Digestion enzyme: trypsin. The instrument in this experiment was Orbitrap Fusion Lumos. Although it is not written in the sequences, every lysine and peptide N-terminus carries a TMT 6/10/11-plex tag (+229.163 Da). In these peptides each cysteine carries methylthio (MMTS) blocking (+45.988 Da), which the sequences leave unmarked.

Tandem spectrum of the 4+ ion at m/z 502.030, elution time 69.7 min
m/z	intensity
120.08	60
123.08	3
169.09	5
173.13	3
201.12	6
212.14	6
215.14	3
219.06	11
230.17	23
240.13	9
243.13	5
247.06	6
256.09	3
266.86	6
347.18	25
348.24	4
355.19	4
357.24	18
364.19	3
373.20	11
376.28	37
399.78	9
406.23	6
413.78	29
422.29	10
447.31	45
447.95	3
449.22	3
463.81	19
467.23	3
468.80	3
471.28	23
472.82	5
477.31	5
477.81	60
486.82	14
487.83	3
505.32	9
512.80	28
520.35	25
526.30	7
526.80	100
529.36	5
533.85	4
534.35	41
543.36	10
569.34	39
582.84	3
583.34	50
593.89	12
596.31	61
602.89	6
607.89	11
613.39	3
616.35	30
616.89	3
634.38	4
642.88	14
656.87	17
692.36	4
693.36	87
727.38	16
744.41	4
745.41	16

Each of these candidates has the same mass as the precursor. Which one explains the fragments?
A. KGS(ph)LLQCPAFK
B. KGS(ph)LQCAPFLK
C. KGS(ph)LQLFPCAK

C; KGS(ph)LQLFPCAK. How many b and y ions match? 3 for A, 3 for B and 9 for C.

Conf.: firm, 99%
Fragment annotation:
b5^2 526.80
y4 693.36
y3 596.31
b5-H3PO4^2 477.81
imm F 120.08
b6^2 583.34
y2 447.31
b6-H3PO4^2 534.35
y1 376.28
b4-H3PO4^2 413.78
y4^2 347.18
intact tag 230.17
b3-H3PO4^2 357.24
b7^2 656.87
PC-CO internal 219.06
b7-H3PO4^2 607.89
PC internal 247.06
b3^2 406.23